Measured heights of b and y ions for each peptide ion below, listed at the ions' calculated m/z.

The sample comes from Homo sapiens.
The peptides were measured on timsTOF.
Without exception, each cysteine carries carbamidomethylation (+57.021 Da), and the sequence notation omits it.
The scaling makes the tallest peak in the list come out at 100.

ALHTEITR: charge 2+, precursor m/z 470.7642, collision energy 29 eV
	322.1874 / 32 "b3"
	389.2507 / 21 "y3"
	518.2933 / 14 "y4"
	552.2776 / 18 "b5"
	619.3409 / 100 "y5"
	756.3999 / 18 "y6"
	766.4094 / 22 "b7"

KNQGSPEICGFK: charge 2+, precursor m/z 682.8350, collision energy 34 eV
	351.2027 / 70 "y3"
	371.2037 / 53 "b3"
	511.2333 / 77 "y4"
	515.2573 / 44 "b5"
	624.3174 / 75 "y5"
	741.3526 / 53 "b7"
	753.3600 / 45 "y6"
	850.4128 / 44 "y7"
	937.4448 / 100 "y8"
	994.4662 / 44 "y9"
	1014.4673 / 48 "b9"
	1071.4888 / 33 "b10"
	1122.5248 / 41 "y10"
	1218.5571 / 22 "b11"
	1236.5677 / 54 "y11"

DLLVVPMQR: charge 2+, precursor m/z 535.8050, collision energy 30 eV
	229.1183 / 30 "b2"
	303.1775 / 22 "y2"
	342.2024 / 33 "b3"
	434.2180 / 25 "y3"
	441.2708 / 27 "b4"
	531.2708 / 75 "y4"
	630.3392 / 72 "y5"
	729.4076 / 100 "y6"
	842.4917 / 32 "y7"

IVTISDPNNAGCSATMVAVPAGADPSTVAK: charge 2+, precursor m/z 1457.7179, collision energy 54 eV
	514.3235 / 71 "b5"
	602.3508 / 67 "y6"
	629.3505 / 74 "b6"
	717.3777 / 75 "y7"
	1013.5262 / 100 "y11"
	1025.5262 / 48 "b10"
	1112.5946 / 94 "y12"
	1183.6317 / 55 "y13"

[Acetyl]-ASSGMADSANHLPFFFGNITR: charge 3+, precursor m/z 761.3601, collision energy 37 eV
	276.1666 / 39 "y2"
	345.1405 / 46 "b4"
	476.1810 / 31 "b5"
	503.2936 / 30 "y4"
	536.2116 / 27 "b11²⁺"
	547.2181 / 52 "b6"
	549.7902 / 40 "y9²⁺"
	560.3151 / 56 "y5"
	606.3322 / 31 "y10²⁺"
	641.2800 / 24 "b13²⁺"
	662.2450 / 19 "b7"
	674.8617 / 25 "y11²⁺"
	707.3835 / 28 "y6"
	731.8831 / 9 "y12²⁺"
	749.2770 / 16 "b8"
	767.4017 / 30 "y13²⁺"
	810.9177 / 25 "y14²⁺"
	854.4519 / 35 "y7"
	868.4312 / 53 "y15²⁺"
	903.9497 / 100 "y16²⁺"
	969.4700 / 49 "y17²⁺"
	997.9807 / 82 "y18²⁺"
	1001.5203 / 63 "y8"
	1003.9569 / 65 "b19²⁺"
	1041.4967 / 23 "y19²⁺"
	1071.4160 / 52 "b11"
	1085.0127 / 23 "y20²⁺"
	1098.5731 / 49 "y9"
	1184.5001 / 41 "b12"
	1211.6571 / 30 "y10"
	1348.7161 / 26 "y11"
	1462.7590 / 28 "y12"

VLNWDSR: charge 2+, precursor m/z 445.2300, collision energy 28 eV
	213.1598 / 41 "b2"
	262.1510 / 15 "y2"
	377.1779 / 20 "y3"
	563.2573 / 18 "y4"
	628.3090 / 31 "b5"
	677.3002 / 100 "y5"
	790.3842 / 38 "y6"

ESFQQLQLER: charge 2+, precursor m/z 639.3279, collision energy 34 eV
	304.1616 / 40 "y2"
	364.1503 / 23 "b3"
	417.2456 / 57 "y3"
	492.2089 / 20 "b4"
	545.3042 / 100 "y4"
	620.2675 / 28 "b5"
	658.3882 / 77 "y5"
	733.3515 / 31 "b6"
	786.4468 / 43 "y6"
	861.4101 / 20 "b7"
	914.5054 / 34 "y7"
	974.4942 / 19 "b8"
	1061.5739 / 22 "y8"
	1148.6058 / 13 "y9"

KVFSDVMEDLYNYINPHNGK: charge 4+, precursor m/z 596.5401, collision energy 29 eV
	204.1343 / 31 "y2"
	318.1772 / 71 "y3"
	455.2361 / 59 "y4"
	528.7647 / 70 "y9²⁺"
	552.2889 / 46 "y5"
	577.2980 / 66 "b5"
	610.2964 / 50 "y10²⁺"
	666.3318 / 96 "y6"
	666.8384 / 59 "y11²⁺"
	676.3665 / 67 "b6"
	724.3519 / 100 "y12²⁺"
	779.4158 / 46 "y7"
	788.8732 / 48 "y13²⁺"
	807.4069 / 54 "b7"
	936.4495 / 30 "b8"
	942.4792 / 42 "y8"
	961.4411 / 26 "y16²⁺"
	1051.4764 / 22 "b9"
	1056.5221 / 67 "y9"
	1164.5605 / 14 "b10"
	1219.5854 / 34 "y10"

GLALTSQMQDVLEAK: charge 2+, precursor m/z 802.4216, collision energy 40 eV
	242.1499 / 68 "b3"
	347.1925 / 42 "y3"
	355.2340 / 100 "b4"
	456.2816 / 71 "b5"
	460.2766 / 65 "y4"
	543.3137 / 39 "b6"
	559.3450 / 25 "y5"
	671.3723 / 35 "b7"
	674.3719 / 48 "y6"
	802.4128 / 56 "b8"
	802.4305 / 33 "y7"
	930.4713 / 45 "b9"
	933.4710 / 32 "y8"
	1045.4983 / 49 "b10"
	1061.5295 / 27 "y9"
	1144.5667 / 15 "b11"
	1148.5616 / 74 "y10"
	1249.6093 / 25 "y11"
	1257.6508 / 39 "b12"
	1362.6934 / 43 "y12"
	1433.7305 / 31 "y13"

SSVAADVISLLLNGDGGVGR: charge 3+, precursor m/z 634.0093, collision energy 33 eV
	416.2140 / 66 "b5"
	531.2409 / 23 "b6"
	560.2787 / 32 "y6"
	617.3002 / 24 "y7"
	731.3431 / 100 "y8"
	830.4254 / 24 "b9"
	844.4272 / 28 "y9"
	957.5112 / 24 "y10"
	1157.6273 / 36 "y12"

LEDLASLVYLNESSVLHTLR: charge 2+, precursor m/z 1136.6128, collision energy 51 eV
	358.1609 / 40 "b3"
	389.2507 / 55 "y3"
	471.2449 / 84 "b4"
	526.3096 / 70 "y4"
	542.2820 / 65 "b5"
	629.3141 / 100 "b6"
	738.4621 / 52 "y6"
	742.3981 / 81 "b7"
	825.4941 / 26 "y7"
	841.4666 / 63 "b8"
	912.5261 / 68 "y8"
	1004.5299 / 29 "b9"
	1041.5687 / 46 "y9"
	1117.6140 / 29 "b10"
	1155.6117 / 49 "y10"
	1268.6957 / 34 "y11"
	1431.7590 / 52 "y12"
	1530.8275 / 18 "y13"

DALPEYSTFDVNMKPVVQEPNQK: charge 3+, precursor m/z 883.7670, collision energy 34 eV
	300.1554 / 51 "b3"
	397.2082 / 27 "b4"
	486.2671 / 29 "y4"
	519.7825 / 26 "y9²⁺"
	526.2507 / 23 "b5"
	615.3097 / 15 "y5"
	689.3141 / 20 "b6"
	706.3718 / 54 "y12²⁺"
	743.3682 / 22 "y6"
	755.9059 / 29 "y13²⁺"
	776.3461 / 15 "b7"
	806.3716 / 9 "b14²⁺"
	813.4194 / 20 "y14²⁺"
	842.4366 / 16 "y7"
	877.3938 / 21 "b8"
	886.9536 / 34 "y15²⁺"
	937.4775 / 20 "y16²⁺"
	980.9935 / 27 "y17²⁺"
	1017.9957 / 32 "b18²⁺"
	1024.4622 / 10 "b9"
	1038.5579 / 32 "y9"
	1062.5251 / 25 "y18²⁺"
	1127.0464 / 25 "y19²⁺"
	1166.6528 / 14 "y10"
	1175.5729 / 100 "y20²⁺"
	1232.1149 / 18 "y21²⁺"
	1238.5576 / 13 "b11"

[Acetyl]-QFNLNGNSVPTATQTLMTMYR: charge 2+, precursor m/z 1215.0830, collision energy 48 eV
	830.3792 / 44 "b7"
	917.4112 / 23 "b8"
	1016.4796 / 42 "b9"
	1214.5801 / 63 "b11"
	1215.5861 / 100 "y10"